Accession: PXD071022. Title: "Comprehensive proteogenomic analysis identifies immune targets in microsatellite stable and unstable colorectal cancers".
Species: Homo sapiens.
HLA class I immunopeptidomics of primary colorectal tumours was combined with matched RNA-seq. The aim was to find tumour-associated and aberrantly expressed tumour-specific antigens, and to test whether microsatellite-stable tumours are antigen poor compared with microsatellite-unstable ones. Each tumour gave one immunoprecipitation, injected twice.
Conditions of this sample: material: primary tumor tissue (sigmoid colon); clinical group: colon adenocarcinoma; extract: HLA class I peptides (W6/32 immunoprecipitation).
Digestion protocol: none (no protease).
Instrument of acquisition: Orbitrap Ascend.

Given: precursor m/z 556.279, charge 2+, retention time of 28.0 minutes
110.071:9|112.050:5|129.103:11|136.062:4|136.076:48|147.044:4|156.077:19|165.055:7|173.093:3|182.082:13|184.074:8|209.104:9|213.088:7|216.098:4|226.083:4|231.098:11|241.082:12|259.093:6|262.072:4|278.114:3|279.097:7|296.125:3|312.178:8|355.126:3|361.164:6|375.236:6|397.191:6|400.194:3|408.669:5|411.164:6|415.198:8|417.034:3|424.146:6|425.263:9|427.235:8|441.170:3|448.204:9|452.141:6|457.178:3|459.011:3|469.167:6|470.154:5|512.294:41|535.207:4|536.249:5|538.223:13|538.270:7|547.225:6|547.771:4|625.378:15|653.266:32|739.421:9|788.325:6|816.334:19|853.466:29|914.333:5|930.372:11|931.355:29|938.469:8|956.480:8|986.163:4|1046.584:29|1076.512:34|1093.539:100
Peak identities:
156.077 → y(1)
312.178 → y(2)
425.263 → y(3)
512.294 → y(4)
625.378 → y(5)
739.421 → y(6)
853.466 → y(7)
427.235 → y(7)²⁺
259.093 → b(2)
956.480 → b(8)
241.082 → b(2)-H2O
355.126 → b(3)-H2O
469.167 → b(4)-H2O
470.154 → b(4)-NH3
938.469 → b(8)-H2O
231.098 → a(2)
110.071 → immonium H
Rank 1: EENNLSLRH, probability 0.99
Monoisotopic mass: 1110.5418 Da
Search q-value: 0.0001
Protein: Protein POF1B (POF1B, Q8WVV4)
Position in protein: 402-410